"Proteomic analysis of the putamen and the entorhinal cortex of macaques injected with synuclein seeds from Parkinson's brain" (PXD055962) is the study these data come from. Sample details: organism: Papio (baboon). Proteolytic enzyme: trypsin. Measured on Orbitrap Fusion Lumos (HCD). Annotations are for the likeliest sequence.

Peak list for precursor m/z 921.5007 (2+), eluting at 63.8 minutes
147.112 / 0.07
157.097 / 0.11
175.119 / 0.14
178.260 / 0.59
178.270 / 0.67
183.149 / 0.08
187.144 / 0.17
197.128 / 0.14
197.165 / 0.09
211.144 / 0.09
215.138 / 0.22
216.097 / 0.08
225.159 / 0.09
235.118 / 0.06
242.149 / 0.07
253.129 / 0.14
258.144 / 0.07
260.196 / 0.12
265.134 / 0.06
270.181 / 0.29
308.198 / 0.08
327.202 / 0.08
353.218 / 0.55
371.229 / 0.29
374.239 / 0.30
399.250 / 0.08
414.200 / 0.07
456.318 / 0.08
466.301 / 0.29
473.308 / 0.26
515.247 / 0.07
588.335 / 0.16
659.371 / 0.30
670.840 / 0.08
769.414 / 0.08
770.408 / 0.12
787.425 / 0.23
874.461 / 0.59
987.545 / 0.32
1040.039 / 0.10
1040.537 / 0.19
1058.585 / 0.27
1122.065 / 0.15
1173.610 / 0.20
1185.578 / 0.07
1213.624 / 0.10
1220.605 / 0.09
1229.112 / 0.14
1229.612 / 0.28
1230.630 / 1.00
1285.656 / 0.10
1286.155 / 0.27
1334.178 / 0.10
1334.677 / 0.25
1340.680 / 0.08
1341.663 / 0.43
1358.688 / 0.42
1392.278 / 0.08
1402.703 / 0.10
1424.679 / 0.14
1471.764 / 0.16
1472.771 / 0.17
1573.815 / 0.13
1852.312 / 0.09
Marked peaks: 147.112 is y1 | 157.097 is b2 | 187.144 is LT-CO internal | 197.128 is LT-H2O internal | 215.138 is LT internal | 216.097 is SQ internal | 242.149 is LQ internal | 260.196 is y2 | 270.181 is b3 | 327.202 is VNL internal | 353.218 is b4-H2O | 371.229 is b4 | 374.239 is y3 | 414.200 is LQGD internal | 466.301 is b5-H2O | 473.308 is y4 | 588.335 is y5 | 659.371 is y6 | 670.840 is y13-H2O^2+ | 769.414 is y7-H2O | 770.408 is y7-NH3 | 787.425 is y7 | 874.461 is y8 | 987.545 is y9 | 1058.585 is y10 | 1173.610 is y11 | 1230.630 is y12 | 1340.680 is y13-H2O | 1341.663 is y13-NH3 | 1358.688 is y13 | 1471.764 is y14 | 1472.771 is y14 iso1
Best hit: GVLTLQGDALSQADVNLK, probability 0.99
Modifications: none
Formula: C79H136N22O28
Error: -1.4 ppm
Share of listed intensity explained: 62%
Cleavages seen: 16 of 17
From protein: Protein rogdi homolog (ROGDI, A0A096NLH2)
Protein positions: 309-326